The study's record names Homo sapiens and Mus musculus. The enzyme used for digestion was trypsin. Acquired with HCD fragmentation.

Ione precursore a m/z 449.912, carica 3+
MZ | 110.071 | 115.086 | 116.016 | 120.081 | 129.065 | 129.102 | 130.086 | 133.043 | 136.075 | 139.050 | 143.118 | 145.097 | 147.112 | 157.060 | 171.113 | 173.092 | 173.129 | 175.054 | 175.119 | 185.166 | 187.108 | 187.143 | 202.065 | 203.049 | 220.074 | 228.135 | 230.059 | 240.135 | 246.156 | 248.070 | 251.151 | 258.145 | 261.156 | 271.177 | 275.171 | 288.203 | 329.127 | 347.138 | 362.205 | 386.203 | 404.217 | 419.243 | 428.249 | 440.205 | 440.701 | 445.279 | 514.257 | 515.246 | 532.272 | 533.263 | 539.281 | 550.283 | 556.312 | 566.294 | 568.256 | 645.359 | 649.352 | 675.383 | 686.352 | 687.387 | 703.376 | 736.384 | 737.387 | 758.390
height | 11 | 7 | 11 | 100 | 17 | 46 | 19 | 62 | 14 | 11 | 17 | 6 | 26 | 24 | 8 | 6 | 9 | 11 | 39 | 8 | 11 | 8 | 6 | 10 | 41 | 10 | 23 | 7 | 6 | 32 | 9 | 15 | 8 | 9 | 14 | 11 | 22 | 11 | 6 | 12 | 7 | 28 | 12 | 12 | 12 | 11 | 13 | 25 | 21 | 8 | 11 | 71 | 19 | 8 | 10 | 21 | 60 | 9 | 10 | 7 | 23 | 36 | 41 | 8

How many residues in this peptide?
A total of 11 residues.

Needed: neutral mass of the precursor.
1346.714 Da, from (m/z − 1.00728) × 3.

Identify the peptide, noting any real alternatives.
KLADQFLQEQK (99%)

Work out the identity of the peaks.
120.081 [immonium F]; 129.102 [y1-H2O]; 130.086 [y1-NH3]; 147.112 [y1]; 258.145 [y2-NH3]; 275.171 [y2]; 386.203 [y3-H2O]; 404.217 [y3]; 428.249 [b4]; 514.257 [y4-H2O]; 515.246 [y4-NH3]; 532.272 [y4]; 539.281 [b5-NH3]; 556.312 [b5]; 645.359 [y5]; 675.383 [a6]; 686.352 [b6-NH3]; 703.376 [b6]

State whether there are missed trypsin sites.
Yes, 1; the enzyme did not cut after K1.

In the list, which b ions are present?
b4, b5 and b6.

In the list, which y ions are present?
y1, y2, y3, y4 and y5.

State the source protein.
Protein GOLM2 (Golm2, Q6P2L7, Mus musculus), residues 182 to 192.